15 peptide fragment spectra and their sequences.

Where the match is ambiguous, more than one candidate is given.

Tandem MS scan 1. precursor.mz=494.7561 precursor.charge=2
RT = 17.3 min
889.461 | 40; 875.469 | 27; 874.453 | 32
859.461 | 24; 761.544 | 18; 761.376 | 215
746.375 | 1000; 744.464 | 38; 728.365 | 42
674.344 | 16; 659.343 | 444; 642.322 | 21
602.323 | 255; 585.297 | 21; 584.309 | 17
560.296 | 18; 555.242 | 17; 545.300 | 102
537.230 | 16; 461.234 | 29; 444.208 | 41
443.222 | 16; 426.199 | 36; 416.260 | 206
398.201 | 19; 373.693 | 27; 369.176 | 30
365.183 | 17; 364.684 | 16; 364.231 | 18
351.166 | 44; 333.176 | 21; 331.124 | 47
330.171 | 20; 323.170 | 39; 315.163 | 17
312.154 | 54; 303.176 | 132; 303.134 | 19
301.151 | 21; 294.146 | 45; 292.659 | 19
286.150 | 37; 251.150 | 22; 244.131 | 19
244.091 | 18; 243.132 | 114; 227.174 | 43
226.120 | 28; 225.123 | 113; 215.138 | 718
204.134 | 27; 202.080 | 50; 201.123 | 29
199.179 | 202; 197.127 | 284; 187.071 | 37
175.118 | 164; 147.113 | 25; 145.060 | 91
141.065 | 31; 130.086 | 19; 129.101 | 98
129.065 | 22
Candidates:
1) ELSGGELQR	0.99
Calculated monoisotopic mass: 987.4985 Da; Precursor mass error: -0.9 ppm
Marked peaks: 175.118 = y1; 303.176 = y2; 416.260 = y3; 545.300 = y4; 602.323 = y5; 659.343 = y6; 330.171 = y6^2+; 746.375 = y7; 373.693 = y7^2+; 859.461 = y8; 243.132 = b2; 444.208 = b5; 286.150 = y2-NH3; 584.309 = y5-H2O; 585.297 = y5-NH3; 292.659 = y5-H2O^2+; 642.322 = y6-NH3; 728.365 = y7-H2O; 364.684 = y7-H2O^2+; 225.123 = b2-H2O; 312.154 = b3-H2O; 369.176 = b4-H2O; 426.199 = b5-H2O; 555.242 = b6-H2O; 215.138 = a2; 145.060 = int SG; 187.071 = int GE; 201.123 = int LS; 202.080 = int SGG; 244.091 = int GGE; 315.163 = int LSGG; 331.124 = int SGGE

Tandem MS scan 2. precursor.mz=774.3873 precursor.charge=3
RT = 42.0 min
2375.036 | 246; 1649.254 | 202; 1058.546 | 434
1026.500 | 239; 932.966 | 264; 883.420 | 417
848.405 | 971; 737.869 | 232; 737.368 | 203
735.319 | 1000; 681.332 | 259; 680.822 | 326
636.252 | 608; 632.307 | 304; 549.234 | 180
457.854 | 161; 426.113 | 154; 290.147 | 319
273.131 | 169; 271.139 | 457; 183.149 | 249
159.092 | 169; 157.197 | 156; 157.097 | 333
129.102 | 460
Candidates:
1) GVNWVAFHHTNPILVSGSDDR	0.99
Calculated monoisotopic mass: 2320.1349 Da; Precursor mass error: +2.2 ppm
Marked peaks: 290.147 = y2; 549.234 = y5; 636.252 = y6; 735.319 = y7; 848.405 = y8; 1058.546 = y10; 883.420 = y16^2+; 932.966 = y17^2+; 157.097 = b2; 271.139 = b3; 632.307 = b11^2+; 680.822 = b12^2+; 737.368 = b13^2+; 129.102 = a2; 159.092 = immonium W; 737.869 = b13^2+ 13C

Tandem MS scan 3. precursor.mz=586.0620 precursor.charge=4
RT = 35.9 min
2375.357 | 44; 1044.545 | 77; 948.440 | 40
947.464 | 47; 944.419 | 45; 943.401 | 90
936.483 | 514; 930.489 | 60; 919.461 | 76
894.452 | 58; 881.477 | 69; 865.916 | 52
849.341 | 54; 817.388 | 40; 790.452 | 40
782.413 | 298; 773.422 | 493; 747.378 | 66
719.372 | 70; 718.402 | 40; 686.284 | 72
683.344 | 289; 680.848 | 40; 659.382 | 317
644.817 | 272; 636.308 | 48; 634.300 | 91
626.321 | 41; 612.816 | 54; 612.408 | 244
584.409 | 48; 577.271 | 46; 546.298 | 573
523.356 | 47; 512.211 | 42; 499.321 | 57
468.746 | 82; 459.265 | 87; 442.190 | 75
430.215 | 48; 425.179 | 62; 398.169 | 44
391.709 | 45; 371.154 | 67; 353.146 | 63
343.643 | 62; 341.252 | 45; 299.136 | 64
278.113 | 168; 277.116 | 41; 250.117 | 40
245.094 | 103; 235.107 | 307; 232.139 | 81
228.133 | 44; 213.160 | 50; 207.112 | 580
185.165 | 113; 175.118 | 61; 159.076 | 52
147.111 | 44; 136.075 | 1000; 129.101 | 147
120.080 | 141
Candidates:
1) KVIISAPSADAPM[Oxidation]YVVGVNHEK	0.90
Calculated monoisotopic mass: 2340.2148 Da; Precursor mass error: +1.8 ppm
Marked peaks: 147.111 = y1; 207.112 = y3^2+; 626.321 = y5; 683.344 = y6; 782.413 = y7; 391.709 = y7^2+; 881.477 = y8; 1044.545 = y9; 644.817 = y11^2+; 430.215 = y11^3+; 577.271 = y16^3+; 341.252 = b3; 612.408 = b6; 129.101 = y1-H2O; 612.816 = y11-CH4SO^2+; 636.308 = y11-NH3^2+; 523.356 = b5-H2O; 584.409 = a6; 371.154 = int PSAD; 442.190 = int PSADA; 136.075 = immonium Y

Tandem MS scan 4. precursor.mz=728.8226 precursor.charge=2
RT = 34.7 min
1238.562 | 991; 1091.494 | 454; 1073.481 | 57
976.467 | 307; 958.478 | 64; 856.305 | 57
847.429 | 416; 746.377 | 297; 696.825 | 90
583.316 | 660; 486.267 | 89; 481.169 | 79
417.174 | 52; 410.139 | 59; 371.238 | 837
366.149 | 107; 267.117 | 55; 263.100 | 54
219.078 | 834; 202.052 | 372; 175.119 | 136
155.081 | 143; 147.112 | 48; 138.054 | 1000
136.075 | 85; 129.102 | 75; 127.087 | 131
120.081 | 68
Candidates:
1) AM[Oxidation]FDETYPDPVR	0.99
Calculated monoisotopic mass: 1455.6340 Da; Precursor mass error: -2.3 ppm
Marked peaks: 175.119 = y1; 371.238 = y3; 486.267 = y4; 583.316 = y5; 746.377 = y6; 847.429 = y7; 976.467 = y8; 1091.494 = y9; 1238.562 = y10; 219.078 = b2; 366.149 = b3; 481.169 = b4; 1073.481 = y9-H2O; 155.081 = b2-CH4SO; 417.174 = b4-CH4SO; 856.305 = b7-H2O; 696.825 = prec-CH4SO^2+; 263.100 = int FD; 120.081 = immonium F; 136.075 = immonium Y

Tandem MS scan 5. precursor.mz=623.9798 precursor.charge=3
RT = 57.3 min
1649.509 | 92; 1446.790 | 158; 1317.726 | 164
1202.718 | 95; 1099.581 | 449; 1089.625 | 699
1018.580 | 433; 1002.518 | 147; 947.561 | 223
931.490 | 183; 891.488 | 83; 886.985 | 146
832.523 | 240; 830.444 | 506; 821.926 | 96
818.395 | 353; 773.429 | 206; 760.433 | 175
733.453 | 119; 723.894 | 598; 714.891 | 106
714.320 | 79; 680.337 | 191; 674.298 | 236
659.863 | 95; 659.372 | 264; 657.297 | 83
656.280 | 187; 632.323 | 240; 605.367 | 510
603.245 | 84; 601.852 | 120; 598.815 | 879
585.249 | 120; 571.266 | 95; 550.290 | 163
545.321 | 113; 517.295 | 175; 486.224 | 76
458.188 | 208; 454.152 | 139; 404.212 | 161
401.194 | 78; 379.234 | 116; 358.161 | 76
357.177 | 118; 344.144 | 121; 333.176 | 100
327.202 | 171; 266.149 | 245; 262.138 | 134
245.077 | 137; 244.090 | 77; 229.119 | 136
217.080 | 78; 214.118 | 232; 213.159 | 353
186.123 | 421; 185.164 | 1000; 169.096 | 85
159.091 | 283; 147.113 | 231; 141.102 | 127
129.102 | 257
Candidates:
1) ESDTGLAPPALWDIAADK	0.99
Calculated monoisotopic mass: 1868.9156 Da; Precursor mass error: +1.0 ppm
Marked peaks: 147.113 = y1; 262.138 = y2; 333.176 = y3; 404.212 = y4; 517.295 = y5; 632.323 = y6; 818.395 = y7; 931.490 = y8; 1002.518 = y9; 1099.581 = y10; 550.290 = y10^2+; 598.815 = y11^2+; 217.080 = b2; 674.298 = b7; 129.102 = y1-H2O; 401.194 = y7-NH3^2+; 585.249 = b6-H2O; 656.280 = b7-H2O; 266.149 = int APP; 379.234 = int LAPP; 680.337 = int PPALWD; 159.091 = immonium W

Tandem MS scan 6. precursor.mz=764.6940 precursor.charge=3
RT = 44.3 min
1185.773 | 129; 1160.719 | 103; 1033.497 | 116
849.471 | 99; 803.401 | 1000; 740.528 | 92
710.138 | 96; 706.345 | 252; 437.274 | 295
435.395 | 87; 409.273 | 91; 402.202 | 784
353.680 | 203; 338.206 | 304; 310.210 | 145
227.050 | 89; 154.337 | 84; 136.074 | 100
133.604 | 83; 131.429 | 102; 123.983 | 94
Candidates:
1) [Gln->pyro-Glu]-QLIVAC[Carbamidomethyl]NKM[Oxidation]DSTEPPFSEAR	0.90
Calculated monoisotopic mass: 2291.0562 Da; Precursor mass error: +1.7 ppm
Marked peaks: 706.345 = y6; 353.680 = y6^2+; 803.401 = y7; 402.202 = y7^2+; 1033.497 = y9; 338.206 = b3; 437.274 = b4; 310.210 = a3

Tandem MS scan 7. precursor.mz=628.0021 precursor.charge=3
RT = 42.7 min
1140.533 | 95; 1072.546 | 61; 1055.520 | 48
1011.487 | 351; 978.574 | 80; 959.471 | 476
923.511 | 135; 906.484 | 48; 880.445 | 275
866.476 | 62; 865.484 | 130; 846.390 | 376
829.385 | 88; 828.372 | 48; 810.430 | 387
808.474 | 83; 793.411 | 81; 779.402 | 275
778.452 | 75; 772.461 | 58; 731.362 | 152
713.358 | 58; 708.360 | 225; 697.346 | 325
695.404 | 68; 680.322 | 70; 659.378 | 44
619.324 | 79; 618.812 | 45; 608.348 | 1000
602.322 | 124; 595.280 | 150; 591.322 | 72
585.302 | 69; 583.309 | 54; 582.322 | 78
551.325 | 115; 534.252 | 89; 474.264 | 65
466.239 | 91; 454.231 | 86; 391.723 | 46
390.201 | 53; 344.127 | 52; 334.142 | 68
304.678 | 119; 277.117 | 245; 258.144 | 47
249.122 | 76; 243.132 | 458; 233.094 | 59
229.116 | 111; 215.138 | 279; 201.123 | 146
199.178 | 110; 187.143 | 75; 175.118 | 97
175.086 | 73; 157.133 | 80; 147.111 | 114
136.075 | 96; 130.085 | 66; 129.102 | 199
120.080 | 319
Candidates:
1) DLKPENLLLDEQNNVK	0.99
Calculated monoisotopic mass: 1880.9844 Da; Precursor mass error: +0.1 ppm
Marked peaks: 147.111 = y1; 474.264 = y4; 602.322 = y5; 731.362 = y6; 846.390 = y7; 959.471 = y8; 1072.546 = y9; 229.116 = b2; 583.309 = b5; 697.346 = b6; 810.430 = b7; 923.511 = b8; 129.102 = y1-H2O; 130.085 = y1-NH3; 713.358 = y6-H2O; 828.372 = y7-H2O; 1055.520 = y9-NH3; 680.322 = b6-NH3; 793.411 = b7-NH3; 906.484 = b8-NH3; 201.123 = a2

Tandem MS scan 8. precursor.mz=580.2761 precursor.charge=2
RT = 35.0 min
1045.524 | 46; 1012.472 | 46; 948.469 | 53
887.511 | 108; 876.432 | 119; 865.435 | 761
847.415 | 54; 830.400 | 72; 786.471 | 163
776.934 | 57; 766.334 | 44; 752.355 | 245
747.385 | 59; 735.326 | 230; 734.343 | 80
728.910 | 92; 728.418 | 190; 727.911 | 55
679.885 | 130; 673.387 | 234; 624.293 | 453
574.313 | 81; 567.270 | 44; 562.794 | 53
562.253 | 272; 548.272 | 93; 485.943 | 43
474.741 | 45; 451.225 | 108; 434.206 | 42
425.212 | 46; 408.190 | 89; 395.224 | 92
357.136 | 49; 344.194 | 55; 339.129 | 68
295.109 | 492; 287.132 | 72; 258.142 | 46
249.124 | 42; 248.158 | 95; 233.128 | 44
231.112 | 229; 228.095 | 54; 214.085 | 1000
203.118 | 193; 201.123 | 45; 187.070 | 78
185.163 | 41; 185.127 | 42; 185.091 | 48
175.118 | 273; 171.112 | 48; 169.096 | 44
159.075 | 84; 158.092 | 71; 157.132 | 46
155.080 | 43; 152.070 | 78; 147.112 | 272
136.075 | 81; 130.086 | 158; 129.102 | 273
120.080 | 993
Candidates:
1) FM[Oxidation]LQGGDFTK	0.99
Calculated monoisotopic mass: 1158.5379 Da; Precursor mass error: -0.3 ppm
Marked peaks: 147.112 = y1; 248.158 = y2; 395.224 = y3; 567.270 = y5; 624.293 = y6; 752.355 = y7; 865.435 = y8; 1012.472 = y9; 295.109 = b2; 408.190 = b3; 129.102 = y1-H2O; 130.086 = y1-NH3; 734.343 = y7-H2O; 735.326 = y7-NH3; 847.415 = y8-H2O; 948.469 = y9-CH4SO; 231.112 = b2-CH4SO; 344.194 = b3-CH4SO; 548.272 = prec-CH4SO^2+; 120.080 = immonium F

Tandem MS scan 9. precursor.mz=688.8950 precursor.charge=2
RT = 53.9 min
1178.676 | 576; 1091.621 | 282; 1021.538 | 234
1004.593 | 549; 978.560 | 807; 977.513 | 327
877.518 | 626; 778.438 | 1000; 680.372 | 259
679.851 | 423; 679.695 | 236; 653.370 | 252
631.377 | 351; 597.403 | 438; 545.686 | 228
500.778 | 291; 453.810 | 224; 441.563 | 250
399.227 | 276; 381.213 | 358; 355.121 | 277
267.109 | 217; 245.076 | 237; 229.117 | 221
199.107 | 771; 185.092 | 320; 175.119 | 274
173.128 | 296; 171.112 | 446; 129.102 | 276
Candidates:
1) TPSLTVFLTGAAAK	0.90
Calculated monoisotopic mass: 1375.7711 Da; Precursor mass error: +3.1 ppm
Marked peaks: 631.377 = y7; 778.438 = y8; 877.518 = y9; 978.560 = y10; 1178.676 = y12; 199.107 = b2; 399.227 = b4; 129.102 = y1-H2O; 381.213 = b4-H2O; 171.112 = a2; 680.372 = prec-NH3^2+; 185.092 = int PS

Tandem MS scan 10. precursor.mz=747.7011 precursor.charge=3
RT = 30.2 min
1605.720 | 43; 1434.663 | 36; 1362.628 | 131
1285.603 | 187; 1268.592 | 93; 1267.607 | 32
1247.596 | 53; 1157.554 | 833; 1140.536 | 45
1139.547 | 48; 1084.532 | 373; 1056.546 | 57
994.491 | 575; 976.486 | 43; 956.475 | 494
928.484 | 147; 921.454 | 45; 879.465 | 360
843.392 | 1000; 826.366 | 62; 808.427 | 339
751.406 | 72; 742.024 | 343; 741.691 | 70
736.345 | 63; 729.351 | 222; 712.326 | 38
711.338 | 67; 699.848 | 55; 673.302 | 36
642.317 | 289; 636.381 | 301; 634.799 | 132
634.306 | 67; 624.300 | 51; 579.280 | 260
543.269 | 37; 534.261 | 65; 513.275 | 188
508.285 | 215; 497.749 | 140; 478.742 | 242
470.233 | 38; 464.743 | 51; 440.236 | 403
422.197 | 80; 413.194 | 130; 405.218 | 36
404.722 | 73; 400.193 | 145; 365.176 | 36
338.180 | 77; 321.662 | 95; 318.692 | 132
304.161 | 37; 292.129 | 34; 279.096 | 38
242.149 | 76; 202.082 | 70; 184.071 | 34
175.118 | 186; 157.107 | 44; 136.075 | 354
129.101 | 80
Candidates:
1) NLSVEDAARLAHEDPDYGLR	0.85
Calculated monoisotopic mass: 2240.0822 Da; Precursor mass error: -0.3 ppm
Marked peaks: 175.118 = y1; 508.285 = y4; 1285.603 = y11; 543.269 = b5; 956.475 = b9; 478.742 = b9^2+; 157.107 = y1-H2O; 1267.607 = y11-H2O; 1268.592 = y11-NH3; 634.306 = y11-H2O^2+; 634.799 = y11-NH3^2+; 470.233 = b9-NH3^2+; 928.484 = a9; 741.691 = prec-H2O^3+; 742.024 = prec-NH3^3+; 136.075 = immonium Y

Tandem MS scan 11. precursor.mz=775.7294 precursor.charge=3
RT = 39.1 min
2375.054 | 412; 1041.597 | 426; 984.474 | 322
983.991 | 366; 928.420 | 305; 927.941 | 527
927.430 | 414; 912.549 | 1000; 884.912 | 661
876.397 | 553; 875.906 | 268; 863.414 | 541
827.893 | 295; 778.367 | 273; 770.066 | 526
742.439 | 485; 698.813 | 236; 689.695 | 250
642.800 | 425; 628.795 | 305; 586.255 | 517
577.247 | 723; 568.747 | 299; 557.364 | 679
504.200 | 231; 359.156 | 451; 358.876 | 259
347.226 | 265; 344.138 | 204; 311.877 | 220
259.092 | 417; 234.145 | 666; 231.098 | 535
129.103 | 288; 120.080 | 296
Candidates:
1) EEFEHQQKDLEGLANPIISK	0.90
Calculated monoisotopic mass: 2324.1648 Da; Precursor mass error: +0.7 ppm
Marked peaks: 234.145 = y2; 347.226 = y3; 557.364 = y5; 742.439 = y7; 912.549 = y9; 1041.597 = y10; 259.092 = b2; 586.255 = b9^2+; 642.800 = b10^2+; 827.893 = b14^2+; 884.912 = b15^2+; 129.103 = y1-H2O; 577.247 = b9-H2O^2+; 698.813 = b11-NH3^2+; 875.906 = b15-H2O^2+; 876.397 = b15-NH3^2+; 231.098 = a2; 770.066 = prec-NH3^3+; 120.080 = immonium F

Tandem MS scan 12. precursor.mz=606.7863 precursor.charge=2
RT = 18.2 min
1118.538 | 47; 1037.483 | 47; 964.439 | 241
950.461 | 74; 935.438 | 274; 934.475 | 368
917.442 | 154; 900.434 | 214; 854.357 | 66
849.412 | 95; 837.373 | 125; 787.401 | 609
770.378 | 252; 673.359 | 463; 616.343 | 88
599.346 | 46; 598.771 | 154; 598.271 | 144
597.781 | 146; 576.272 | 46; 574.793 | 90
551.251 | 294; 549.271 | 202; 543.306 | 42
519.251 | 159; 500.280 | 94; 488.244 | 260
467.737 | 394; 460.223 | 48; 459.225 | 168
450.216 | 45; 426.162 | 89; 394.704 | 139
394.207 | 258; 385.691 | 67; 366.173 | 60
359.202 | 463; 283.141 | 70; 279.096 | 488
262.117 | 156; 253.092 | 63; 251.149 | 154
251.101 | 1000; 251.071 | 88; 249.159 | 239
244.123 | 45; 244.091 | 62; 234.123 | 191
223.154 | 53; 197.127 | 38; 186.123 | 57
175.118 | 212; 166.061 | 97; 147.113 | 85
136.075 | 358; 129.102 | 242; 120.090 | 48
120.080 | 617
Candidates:
1) DYFNGKEPSR	0.99
Calculated monoisotopic mass: 1211.5571 Da; Precursor mass error: +0.8 ppm
Marked peaks: 175.118 = y1; 359.202 = y3; 488.244 = y4; 616.343 = y5; 673.359 = y6; 787.401 = y7; 394.207 = y7^2+; 934.475 = y8; 467.737 = y8^2+; 549.271 = y9^2+; 279.096 = b2; 426.162 = b3; 854.357 = b7; 770.378 = y7-NH3; 385.691 = y7-NH3^2+; 917.442 = y8-NH3; 459.225 = y8-NH3^2+; 251.101 = a2; 597.781 = prec-H2O^2+; 598.271 = prec-NH3^2+; 186.123 = int GK; 234.123 = int FN-CO; 262.117 = int FN; 120.080 = immonium F; 136.075 = immonium Y; 598.771 = prec-NH3^2+ 13C

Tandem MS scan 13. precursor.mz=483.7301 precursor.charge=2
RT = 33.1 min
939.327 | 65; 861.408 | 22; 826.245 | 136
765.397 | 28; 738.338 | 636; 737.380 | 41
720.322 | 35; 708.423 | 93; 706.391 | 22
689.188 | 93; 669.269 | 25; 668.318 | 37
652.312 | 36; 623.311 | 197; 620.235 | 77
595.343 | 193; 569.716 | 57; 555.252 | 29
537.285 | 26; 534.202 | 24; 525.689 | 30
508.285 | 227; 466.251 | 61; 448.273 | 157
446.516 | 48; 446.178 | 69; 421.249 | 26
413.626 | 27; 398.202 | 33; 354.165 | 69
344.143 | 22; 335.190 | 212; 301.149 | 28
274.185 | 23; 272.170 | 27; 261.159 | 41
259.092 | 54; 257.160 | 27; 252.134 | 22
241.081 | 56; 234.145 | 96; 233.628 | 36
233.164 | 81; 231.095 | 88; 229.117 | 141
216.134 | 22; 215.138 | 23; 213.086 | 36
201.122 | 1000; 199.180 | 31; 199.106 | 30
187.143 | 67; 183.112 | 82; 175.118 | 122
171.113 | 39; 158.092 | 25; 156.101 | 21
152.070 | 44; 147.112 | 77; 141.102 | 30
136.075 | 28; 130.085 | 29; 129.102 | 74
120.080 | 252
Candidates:
1) DLDDSFVR	0.99
Calculated monoisotopic mass: 965.4454 Da; Precursor mass error: +0.2 ppm
Marked peaks: 175.118 = y1; 274.185 = y2; 421.249 = y3; 508.285 = y4; 623.311 = y5; 738.338 = y6; 229.117 = b2; 344.143 = b3; 158.092 = y1-NH3; 257.160 = y2-NH3; 720.322 = y6-H2O; 201.122 = a2; 120.080 = immonium F

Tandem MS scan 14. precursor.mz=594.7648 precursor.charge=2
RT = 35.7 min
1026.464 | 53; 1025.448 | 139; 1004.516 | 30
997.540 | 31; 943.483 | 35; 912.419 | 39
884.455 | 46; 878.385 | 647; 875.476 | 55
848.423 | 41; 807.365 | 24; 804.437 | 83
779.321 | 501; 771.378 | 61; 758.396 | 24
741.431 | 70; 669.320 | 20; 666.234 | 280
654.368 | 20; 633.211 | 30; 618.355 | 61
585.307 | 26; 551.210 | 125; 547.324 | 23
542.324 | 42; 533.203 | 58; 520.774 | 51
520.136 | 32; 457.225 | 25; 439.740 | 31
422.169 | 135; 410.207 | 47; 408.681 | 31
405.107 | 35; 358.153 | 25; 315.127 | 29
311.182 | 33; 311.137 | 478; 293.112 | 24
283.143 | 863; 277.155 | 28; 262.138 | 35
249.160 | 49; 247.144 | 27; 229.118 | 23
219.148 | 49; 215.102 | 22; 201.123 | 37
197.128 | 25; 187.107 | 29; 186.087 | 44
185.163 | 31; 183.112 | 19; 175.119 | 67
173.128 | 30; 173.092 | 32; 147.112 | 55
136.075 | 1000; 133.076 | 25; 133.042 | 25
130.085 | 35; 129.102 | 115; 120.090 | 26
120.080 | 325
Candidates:
1) YFVLDEC[Carbamidomethyl]DK	0.99
Calculated monoisotopic mass: 1187.5169 Da; Precursor mass error: -1.5 ppm
Marked peaks: 147.112 = y1; 262.138 = y2; 422.169 = y3; 551.210 = y4; 666.234 = y5; 779.321 = y6; 878.385 = y7; 1025.448 = y8; 311.137 = b2; 410.207 = b3; 129.102 = y1-H2O; 130.085 = y1-NH3; 533.203 = y4-H2O; 283.143 = a2; 201.123 = int LD-CO; 219.148 = int FV-CO; 229.118 = int LD; 247.144 = int FV; 405.107 = int DEC[Carbamidomethyl]; 457.225 = int VLDE; 120.080 = immonium F; 133.042 = immonium C(cam); 136.075 = immonium Y

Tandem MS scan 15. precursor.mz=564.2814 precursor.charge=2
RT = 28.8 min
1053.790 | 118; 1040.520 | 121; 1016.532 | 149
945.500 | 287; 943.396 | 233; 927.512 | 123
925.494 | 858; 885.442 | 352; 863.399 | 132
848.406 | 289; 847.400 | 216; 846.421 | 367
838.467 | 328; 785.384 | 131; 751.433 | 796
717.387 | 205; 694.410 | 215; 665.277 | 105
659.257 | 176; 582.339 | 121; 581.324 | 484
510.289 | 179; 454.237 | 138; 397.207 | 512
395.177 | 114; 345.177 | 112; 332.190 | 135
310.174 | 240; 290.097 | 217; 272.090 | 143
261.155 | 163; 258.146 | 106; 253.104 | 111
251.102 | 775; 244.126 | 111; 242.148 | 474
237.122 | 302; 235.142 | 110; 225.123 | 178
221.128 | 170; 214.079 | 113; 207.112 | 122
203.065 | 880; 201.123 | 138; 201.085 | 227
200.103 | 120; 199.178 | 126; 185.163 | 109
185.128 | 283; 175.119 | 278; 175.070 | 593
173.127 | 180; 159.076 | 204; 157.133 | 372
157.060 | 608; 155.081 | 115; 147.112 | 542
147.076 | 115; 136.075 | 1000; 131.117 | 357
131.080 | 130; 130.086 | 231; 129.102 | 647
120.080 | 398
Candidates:
1) SDSSGLALSYK	0.99
Calculated monoisotopic mass: 1126.5506 Da; Precursor mass error: -2.1 ppm
Marked peaks: 147.112 = y1; 310.174 = y2; 397.207 = y3; 510.289 = y4; 581.324 = y5; 694.410 = y6; 751.433 = y7; 838.467 = y8; 925.494 = y9; 1040.520 = y10; 203.065 = b2; 290.097 = b3; 129.102 = y1-H2O; 130.086 = y1-NH3; 272.090 = b3-H2O; 175.070 = a2; 157.133 = int LA-CO; 173.127 = int LS-CO; 185.128 = int LA; 201.123 = int LS; 242.148 = int GLA; 251.102 = int SY; 258.146 = int SGL; 345.177 = int SSGL; 136.075 = immonium Y

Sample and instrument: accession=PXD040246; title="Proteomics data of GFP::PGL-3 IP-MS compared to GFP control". Taxon: Caenorhabditis elegans. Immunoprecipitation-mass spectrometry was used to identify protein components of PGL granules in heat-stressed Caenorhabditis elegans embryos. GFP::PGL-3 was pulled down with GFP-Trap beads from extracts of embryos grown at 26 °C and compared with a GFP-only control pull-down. Sample details: material: embryos; treatment: heat stress (26 °C); extract: GFP-Trap immunoprecipitation. The sample was digested using trypsin. Which instrument and fragmentation? Orbitrap Exploris 480 and HCD.